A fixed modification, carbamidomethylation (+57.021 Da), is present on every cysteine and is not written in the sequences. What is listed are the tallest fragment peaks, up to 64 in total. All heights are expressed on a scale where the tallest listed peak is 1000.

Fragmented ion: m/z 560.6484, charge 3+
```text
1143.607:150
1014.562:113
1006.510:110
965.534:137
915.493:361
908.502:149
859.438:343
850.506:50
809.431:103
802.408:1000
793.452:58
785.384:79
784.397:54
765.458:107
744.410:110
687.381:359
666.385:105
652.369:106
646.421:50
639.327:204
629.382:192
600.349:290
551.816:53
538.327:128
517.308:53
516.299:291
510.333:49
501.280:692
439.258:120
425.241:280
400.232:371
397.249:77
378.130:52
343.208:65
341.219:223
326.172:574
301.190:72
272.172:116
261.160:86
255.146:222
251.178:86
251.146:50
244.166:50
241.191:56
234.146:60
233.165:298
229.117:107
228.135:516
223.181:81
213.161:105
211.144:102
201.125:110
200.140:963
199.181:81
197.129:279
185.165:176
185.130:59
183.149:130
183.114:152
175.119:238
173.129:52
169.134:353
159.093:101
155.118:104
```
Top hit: NILPVEVLN[+0.9840]SVTGAPR
Confidence: 0.99
Mods: deamidation on N9
Molecular formula: C74H126N20O24
Mass error: -1.2 ppm
Matched intensity: 72%
Protein match: Protein sleepless (A0A8R1WQX7)
Taxon: Bombyx mori
Ion assignments: y1 +R = 175.119, y2 +P = 272.172, y3 +A = 343.208, y4 +G = 400.232, y5 +T = 501.280, y5++ = 251.146, y6 +V = 600.349, y7 +S = 687.381, y8 +N[+0.9840] = 802.408, y9 +L = 915.493, y10 +V = 1014.562, y11 +E = 1143.607, b2 +NI = 228.135, b3 +L = 341.219, b6 +PVE = 666.385, b7 +V = 765.458, y2-NH3 = 255.146, y8-H2O = 784.397, y8-NH3 = 785.384, a2 = 200.140, int PV-CO = 169.134, int VT-CO = 173.129, int VT-H2O = 183.114, int LP-CO = 183.149, int VL-CO = 185.165, int PV = 197.129, int VT = 201.125, int LP = 211.144, int VL = 213.161, int VE = 229.117, int PVE = 326.172, int PVEV = 425.241, int LPVE = 439.258, int PVEVL = 538.327

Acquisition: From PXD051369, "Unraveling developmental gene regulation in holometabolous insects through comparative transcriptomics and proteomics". The sample was taken from Bombyx mori. Experimental condition: material: whole animal; time: pupa, day 3 post-pupation; stage: pupa. The enzyme used for digestion was trypsin. Acquisition: HCD on Orbitrap Exploris 480.